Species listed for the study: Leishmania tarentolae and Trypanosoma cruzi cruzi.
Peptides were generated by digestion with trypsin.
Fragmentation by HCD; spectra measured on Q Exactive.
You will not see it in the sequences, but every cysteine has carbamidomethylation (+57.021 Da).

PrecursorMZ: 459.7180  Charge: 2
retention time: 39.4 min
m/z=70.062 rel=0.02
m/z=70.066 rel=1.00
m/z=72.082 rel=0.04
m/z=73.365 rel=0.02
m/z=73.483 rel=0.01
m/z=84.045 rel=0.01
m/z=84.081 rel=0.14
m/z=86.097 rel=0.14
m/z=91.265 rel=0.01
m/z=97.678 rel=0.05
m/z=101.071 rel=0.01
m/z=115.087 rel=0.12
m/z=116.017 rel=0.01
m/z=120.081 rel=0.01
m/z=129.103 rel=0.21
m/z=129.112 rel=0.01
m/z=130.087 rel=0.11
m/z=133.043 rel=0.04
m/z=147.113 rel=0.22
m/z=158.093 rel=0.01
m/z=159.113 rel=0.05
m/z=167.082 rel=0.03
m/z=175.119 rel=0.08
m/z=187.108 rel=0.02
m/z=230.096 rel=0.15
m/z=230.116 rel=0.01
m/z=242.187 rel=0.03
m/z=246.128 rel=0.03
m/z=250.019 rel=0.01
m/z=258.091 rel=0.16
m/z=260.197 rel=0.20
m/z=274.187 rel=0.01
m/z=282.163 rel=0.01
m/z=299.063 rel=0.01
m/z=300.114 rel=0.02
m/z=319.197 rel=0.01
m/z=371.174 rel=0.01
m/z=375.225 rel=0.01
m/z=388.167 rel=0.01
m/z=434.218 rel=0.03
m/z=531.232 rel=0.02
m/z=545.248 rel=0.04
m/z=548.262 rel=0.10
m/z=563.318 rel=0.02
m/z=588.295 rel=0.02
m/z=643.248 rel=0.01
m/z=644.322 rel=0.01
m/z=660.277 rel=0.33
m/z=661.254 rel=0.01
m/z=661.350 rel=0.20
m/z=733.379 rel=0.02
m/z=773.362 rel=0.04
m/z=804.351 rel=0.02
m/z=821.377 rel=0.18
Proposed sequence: PCLNCVR (confident)
PTMs: only the fixed ones; Precursor error: +0.3 ppm; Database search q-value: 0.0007; Organism: Leishmania tarentolae; Order taken from the database: none
Fragment matches: 70.066 (Imm-P) | 72.082 (Imm-V) | 86.097 (Imm-L/I) | 129.112 (Imm-R) | 133.043 (Imm-C(cam)) | 158.093 (y1-NH3) | 175.119 (y1) | 230.096 (a2) | 258.091 (b2) | 274.187 (y2) | 371.174 (b3) | 388.167 (CLN internal) | 434.218 (y3) | 531.232 (y4-NH3) | 548.262 (y4) | 644.322 (y5-NH3) | 661.350 (y5) | 804.351 (y6-NH3) | 821.377 (y6)